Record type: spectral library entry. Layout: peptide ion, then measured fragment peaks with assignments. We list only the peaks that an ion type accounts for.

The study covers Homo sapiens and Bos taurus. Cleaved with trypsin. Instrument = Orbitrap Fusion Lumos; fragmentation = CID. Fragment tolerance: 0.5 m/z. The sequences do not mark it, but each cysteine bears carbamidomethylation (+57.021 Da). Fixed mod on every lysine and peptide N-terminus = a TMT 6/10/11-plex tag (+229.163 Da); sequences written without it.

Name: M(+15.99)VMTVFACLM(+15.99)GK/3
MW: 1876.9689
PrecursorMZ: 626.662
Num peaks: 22
349.27 73 a1
376.25 213 y1
377.26 232 b1
433.31 902 y2
434.27 245 y2 13C
448.25 174 a2
513.38 388 b7(2+)
536.42 194 y7(2+)
562.25 84 y3-H2O
580.29 606 y3
581.25 227 y3 13C
649.82 483 b9(2+)
693.32 143 y4
723.47 999 b10(2+)
807.31 221 b5
853.37 141 y5
854.30 93 y5 13C
924.34 70 y6
954.35 172 b6
955.38 80 b6 13C
1025.44 167 b7
1026.39 130 b7 13C
Confidence: 85%
Next best: MVM(+15.99)TVFACLM(+15.99)GK (10%)

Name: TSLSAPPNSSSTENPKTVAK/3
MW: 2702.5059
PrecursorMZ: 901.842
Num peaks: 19
358.13 39 y1-H2O
376.22 135 y1
447.17 94 y2
531.25 30 b3
546.36 32 y3
608.57 107 y7(2+)
618.27 137 b4
630.27 127 y4-NH3 or b11(2+)
672.30 132 y15(3+) or b5-NH3
689.33 261 b5
690.29 82 b5 13C
883.34 280 b7
1008.22 999 y15(2+)
1043.72 108 y16(2+)
1087.49 93 y17(2+)
1101.57 100 y6
1102.54 58 y6 13C
1128.98 44 b18(2+)
1187.22 82 y19(2+)
Confidence: 99%

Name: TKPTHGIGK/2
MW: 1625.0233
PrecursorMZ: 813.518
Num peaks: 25
376.24 191 y1
433.21 404 y2
546.30 112 y3
603.34 576 y4
604.32 165 y4 13C
639.23 82 y8-H2O(2+)
648.32 307 y8(2+)
660.41 214 a2
670.37 173 b2-H2O
688.38 813 b2
689.40 206 b2 13C
740.31 281 y5
741.39 102 y5 13C
804.38 421 parent-H2O(2+)
886.45 104 b4
938.43 999 y7
939.37 486 y7 13C
1023.42 356 b5
1024.45 164 b5 13C
1080.48 113 b6
1193.53 256 b7
1194.54 97 b7 13C
1250.55 119 b8
1295.61 101 y8
1296.54 80 y8 13C
Confidence: 99%

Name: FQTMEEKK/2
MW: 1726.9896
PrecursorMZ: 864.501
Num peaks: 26
349.17 125 a1
376.16 355 y1
377.16 360 b1
378.15 125 b1 13C
505.25 359 b2
506.24 140 b2 13C
578.26 254 a3
606.25 290 b3
676.77 263 b7(2+) or y7(2+)
733.42 999 y2
734.42 501 y2 13C
737.26 317 b4
738.31 179 b4 13C
838.33 211 a5
844.42 312 y3-H2O
855.80 459 parent-H2O(2+)
856.35 526 parent-NH3(2+)
967.40 107 a6
991.45 241 y4
995.32 535 b6
1122.48 318 y5
1123.42 272 y5 13C
1223.55 291 y6
1224.45 278 y6 13C
1335.51 177 b7-NH3
1351.55 264 y7
Confidence: 98%

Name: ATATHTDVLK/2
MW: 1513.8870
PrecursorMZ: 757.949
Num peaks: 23
376.24 509 y1
377.19 132 y1 13C
402.21 93 b2
473.18 259 b3
489.35 205 y2
490.27 82 y2 13C
574.27 253 b4
588.35 502 y3
589.31 106 y3 13C
693.30 183 b5-H2O
703.40 298 y4
704.45 141 y4 13C
711.29 205 b5
712.36 123 b5 13C
748.99 999 parent-H2O(2+)
804.36 284 y5
805.33 116 y5 13C
927.33 582 b7
928.35 183 b7 13C
941.35 242 y6
1042.39 138 y7
1043.38 82 y7 13C
1113.45 100 y8
Confidence: 99%